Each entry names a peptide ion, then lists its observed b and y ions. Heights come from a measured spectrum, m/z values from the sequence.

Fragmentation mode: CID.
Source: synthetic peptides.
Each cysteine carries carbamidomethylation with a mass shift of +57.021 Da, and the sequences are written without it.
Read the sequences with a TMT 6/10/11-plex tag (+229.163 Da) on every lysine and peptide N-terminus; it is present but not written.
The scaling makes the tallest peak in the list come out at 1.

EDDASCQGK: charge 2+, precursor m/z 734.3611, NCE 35
(359.213, 0.12) b1 / (361.197, 0.01) y4²⁺ / (376.276, 0.25) y1 / (433.297, 0.13) y2
(440.231, 0.03) y6²⁺ / (474.240, 0.43) b2 / (555.258, 0.04) y8²⁺ / (561.356, 0.04) y3
(589.267, 1.00) b3 / (660.304, 0.17) b4 / (721.386, 0.06) y4 / (747.336, 0.06) b5
(808.418, 0.14) y5 / (879.456, 0.87) y6 / (907.366, 0.06) b6 / (994.482, 0.52) y7
(1035.425, 0.09) b7 / (1092.447, 0.01) b8 / (1109.509, 0.10) y8

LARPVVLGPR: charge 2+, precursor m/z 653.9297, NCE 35
(272.172, 0.04) y2 / (329.193, 0.06) y3 / (343.254, 0.23) b1 / (383.760, 0.03) b5²⁺
(414.291, 0.15) b2 / (433.295, 0.09) b6²⁺ / (442.277, 0.11) y4 / (447.288, 0.04) y8²⁺
(482.806, 0.09) y9²⁺ / (489.837, 0.12) b7²⁺ / (518.347, 0.18) b8²⁺ / (541.346, 0.05) y5
(566.874, 0.36) b9²⁺ / (570.393, 0.35) b3 / (640.414, 0.03) y6 / (737.467, 1.00) y7
(766.514, 0.05) b5 / (865.582, 0.15) b6 / (893.568, 0.06) y8 / (964.605, 0.05) y9
(978.666, 0.23) b7 / (1035.688, 0.26) b8 / (1132.740, 0.32) b9

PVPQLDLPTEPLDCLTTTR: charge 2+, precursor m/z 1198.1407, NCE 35
(426.291, 0.31) b2 / (478.262, 0.01) y4 / (651.403, 0.10) b4 / (751.377, 0.50) y6
(764.487, 0.08) b5 / (866.404, 0.05) y7 / (879.514, 1.00) b6 / (985.499, 0.03) y17²⁺
(992.598, 0.37) b7 / (1076.541, 0.45) y9 / (1089.651, 0.01) b8 / (1205.583, 0.01) y10
(1306.631, 0.06) y11 / (1319.741, 0.24) b10 / (1403.683, 0.50) y12 / (1516.768, 0.73) y13
(1529.878, 0.03) b12 / (1631.795, 0.12) y14 / (1644.905, 0.22) b13 / (1744.879, 0.05) y15
(1969.990, 0.44) y17

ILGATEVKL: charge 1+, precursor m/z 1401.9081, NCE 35
(456.338, 0.03) b2 / (489.360, 0.10) y2 / (513.360, 0.05) b3 / (584.397, 0.07) b4
(588.428, 0.11) y3 / (685.445, 0.08) b5 / (717.471, 0.05) y4 / (814.487, 0.35) b6
(818.518, 0.10) y5 / (889.556, 0.05) y6 / (913.556, 0.36) b7 / (946.577, 0.19) y7
(1059.661, 0.33) y8 / (1270.813, 1.00) b8

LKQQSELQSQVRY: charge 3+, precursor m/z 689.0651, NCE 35
(343.254, 0.08) b1 / (350.760, 0.12) b2²⁺ / (414.789, 0.19) b3²⁺ / (437.251, 0.04) y3
(478.818, 0.23) b4²⁺ / (522.334, 0.19) b5²⁺ / (565.309, 0.08) y4 / (586.856, 1.00) b6²⁺
(619.312, 0.15) y10²⁺ / (643.398, 0.42) b7²⁺ / (652.341, 0.31) y5 / (707.427, 0.46) b8²⁺
(750.943, 0.19) b9²⁺ / (780.400, 0.19) y6 / (814.972, 0.35) b10²⁺ / (861.970, 0.31) y12²⁺
(864.506, 0.12) b11²⁺ / (893.484, 0.23) y7 / (956.629, 0.77) b4 / (1022.527, 0.08) y8
(1109.559, 0.12) y9 / (1237.617, 0.04) y10